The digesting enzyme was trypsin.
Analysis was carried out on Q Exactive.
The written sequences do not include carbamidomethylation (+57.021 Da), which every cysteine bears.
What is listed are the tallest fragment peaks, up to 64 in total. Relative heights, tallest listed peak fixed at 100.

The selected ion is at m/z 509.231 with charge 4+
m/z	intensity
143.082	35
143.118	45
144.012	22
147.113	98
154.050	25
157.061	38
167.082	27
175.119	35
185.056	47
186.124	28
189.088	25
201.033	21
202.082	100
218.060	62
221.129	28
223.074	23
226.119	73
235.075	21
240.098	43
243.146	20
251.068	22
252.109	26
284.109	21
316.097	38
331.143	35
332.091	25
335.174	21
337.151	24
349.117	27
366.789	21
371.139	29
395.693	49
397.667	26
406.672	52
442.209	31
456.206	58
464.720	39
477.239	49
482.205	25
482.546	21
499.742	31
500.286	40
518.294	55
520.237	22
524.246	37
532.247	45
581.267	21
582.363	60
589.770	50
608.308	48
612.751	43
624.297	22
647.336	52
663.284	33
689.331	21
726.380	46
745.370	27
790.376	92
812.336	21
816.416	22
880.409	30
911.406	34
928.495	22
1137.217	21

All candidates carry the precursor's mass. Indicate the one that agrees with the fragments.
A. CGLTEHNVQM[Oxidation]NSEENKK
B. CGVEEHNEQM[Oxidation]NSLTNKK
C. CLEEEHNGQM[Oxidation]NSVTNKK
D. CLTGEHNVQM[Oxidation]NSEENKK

CGLTEHNVQM[Oxidation]NSEENKK (A). Per candidate, the matched b and y ions number 10 for A, 2 for B, 1 for C and 8 for D.

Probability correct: 0.99
Peak annotations:
- y1, 147.113
- b2, 218.060
- b3, 331.143
- int M[Oxidation]NS, 349.117
- b7-H2O^2, 397.667
- b7^2, 406.672
- b8^2, 456.206
- y4-H2O, 500.286
- y4, 518.294
- b9^2, 520.237
- y5, 647.336
- b7, 812.336
- b8, 911.406